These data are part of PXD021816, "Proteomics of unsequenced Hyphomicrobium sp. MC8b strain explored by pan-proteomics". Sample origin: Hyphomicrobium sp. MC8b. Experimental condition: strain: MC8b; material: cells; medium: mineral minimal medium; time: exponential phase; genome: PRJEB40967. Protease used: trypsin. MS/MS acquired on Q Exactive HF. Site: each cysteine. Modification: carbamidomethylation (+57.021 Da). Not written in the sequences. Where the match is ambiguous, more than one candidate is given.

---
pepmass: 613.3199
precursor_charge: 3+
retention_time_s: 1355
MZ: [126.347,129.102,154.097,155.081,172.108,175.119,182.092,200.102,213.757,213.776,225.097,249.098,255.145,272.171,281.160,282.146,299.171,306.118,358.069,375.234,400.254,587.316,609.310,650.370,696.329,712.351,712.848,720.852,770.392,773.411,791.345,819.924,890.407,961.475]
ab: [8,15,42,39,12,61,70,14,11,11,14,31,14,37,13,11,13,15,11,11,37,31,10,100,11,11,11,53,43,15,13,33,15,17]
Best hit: QAVVGNAYRNDHQLPR (strong, 90%)
PTMs: none
Chemical formula: C78H124N28O24
Precursor mass error: +1.9 ppm
Bonds covered: 6 of 15
Source protein: L-glutamine synthetase (SAMN04488557_3934, A0A1I7NWF5)
Residues: 409-424
Measured neutral mass: 1836.938 Da
Stretches of unproven order: Q1-A2, G5-D11, H12-L14
Peak identities:
172.108 a2
175.119 y1
182.092 b2-H2O
200.102 b2
255.145 y2-NH3
272.171 y2
281.160 b3-H2O
282.146 b3-NH3
299.171 b3
650.370 y5
720.852 y12 2+
770.392 y13 2+
819.924 y14 2+